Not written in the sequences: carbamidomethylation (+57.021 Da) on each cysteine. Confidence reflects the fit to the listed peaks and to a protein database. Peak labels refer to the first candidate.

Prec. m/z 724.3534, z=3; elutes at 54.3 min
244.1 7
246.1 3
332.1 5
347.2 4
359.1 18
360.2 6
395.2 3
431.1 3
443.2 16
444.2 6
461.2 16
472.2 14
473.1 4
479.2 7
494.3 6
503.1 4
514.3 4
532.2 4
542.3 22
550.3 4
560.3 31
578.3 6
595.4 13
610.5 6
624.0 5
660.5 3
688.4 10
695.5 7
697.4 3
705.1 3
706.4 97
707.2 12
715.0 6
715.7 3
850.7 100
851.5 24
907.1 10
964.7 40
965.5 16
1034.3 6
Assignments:
610.5	y10++
695.5	y12++ +AV
850.7	y15++ +PNV
907.1	y16++ +I
964.7	y17++ +D
244.1	b2+ +NE
359.1	b3+ +D
472.2	b4+ +I
360.2	b3+ 13C
473.1	b4+ 13C
Top hit: NEDIPNVAVYPHNGM(+31.99)IDLK 35%; or another sequence or form 65%
Measured neutral mass: 2170.038 Da

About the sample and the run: Sample details: organism: Homo sapiens; material: aortic valve tissue extracellular vesicles. Digestion of the proteins employed trypsin. Measured on Orbitrap Fusion Lumos (CID). The fragment scans are low resolution (about ±0.5 m/z).